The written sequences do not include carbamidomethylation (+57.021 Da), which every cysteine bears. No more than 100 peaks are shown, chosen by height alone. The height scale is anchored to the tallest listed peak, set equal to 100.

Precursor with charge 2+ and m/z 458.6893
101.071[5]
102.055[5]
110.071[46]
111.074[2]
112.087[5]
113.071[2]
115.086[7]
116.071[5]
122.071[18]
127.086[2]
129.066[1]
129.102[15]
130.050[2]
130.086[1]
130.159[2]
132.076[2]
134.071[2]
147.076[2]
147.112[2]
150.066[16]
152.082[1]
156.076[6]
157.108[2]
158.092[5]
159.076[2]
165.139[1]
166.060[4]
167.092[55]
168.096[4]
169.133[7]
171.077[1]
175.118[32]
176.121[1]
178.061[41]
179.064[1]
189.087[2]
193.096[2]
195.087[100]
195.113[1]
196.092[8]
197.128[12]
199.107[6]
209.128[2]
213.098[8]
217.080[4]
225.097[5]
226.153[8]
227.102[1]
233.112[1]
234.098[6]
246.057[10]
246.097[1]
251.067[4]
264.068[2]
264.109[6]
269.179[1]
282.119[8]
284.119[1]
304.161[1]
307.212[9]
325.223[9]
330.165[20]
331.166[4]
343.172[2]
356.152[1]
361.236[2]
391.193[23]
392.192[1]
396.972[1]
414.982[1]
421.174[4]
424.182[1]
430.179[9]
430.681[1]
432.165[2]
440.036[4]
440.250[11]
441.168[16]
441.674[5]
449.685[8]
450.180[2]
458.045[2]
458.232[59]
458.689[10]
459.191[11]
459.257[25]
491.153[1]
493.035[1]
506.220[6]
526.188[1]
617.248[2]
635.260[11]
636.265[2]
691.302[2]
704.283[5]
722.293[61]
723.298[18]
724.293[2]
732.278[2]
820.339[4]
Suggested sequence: GHSEDSER - 0.99
PTMs: none
Molecular formula: C34H53N13O17
Backbone bonds with an ion: 7 of 7
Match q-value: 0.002
Taxon: Homo sapiens
Measured neutral mass: 915.364 Da
Termini: one end was not made by the enzyme
Order taken from the database: none
Peak annotations: 195.087: b2; 722.293: y6; 167.092: a2; 110.071: immonium H; 175.118: y1; 391.193: y3; 723.298: y6 isotope; 635.260: y5; 459.191: prec++ isotope; 458.689: prec++; 430.179: y7++; 449.685: prec-H2O++; 196.092: b2 isotope; 282.119: b3; 264.109: b3-H2O; 506.220: y4; 158.092: y1-NH3; 112.087: immonium R-NH3; 225.097: HS internal; 704.283: y6-H2O; 102.055: immonium E; 217.080: SE internal; 168.096: a2 isotope; 421.174: y7-H2O++; 450.180: prec-NH3++; 111.074: immonium H isotope; 157.108: y1-H2O; 189.087: SE-CO internal; 617.248: y5-H2O; 636.265: y5 isotope; 176.121: y1 isotope; 526.188: b5; 304.161: y2; 430.681: y7++ isotope; 392.192: y3 isotope

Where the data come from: The sample derives from Homo sapiens. The peptides result from digestion with trypsin. MS/MS on Q Exactive, fragmentation by HCD.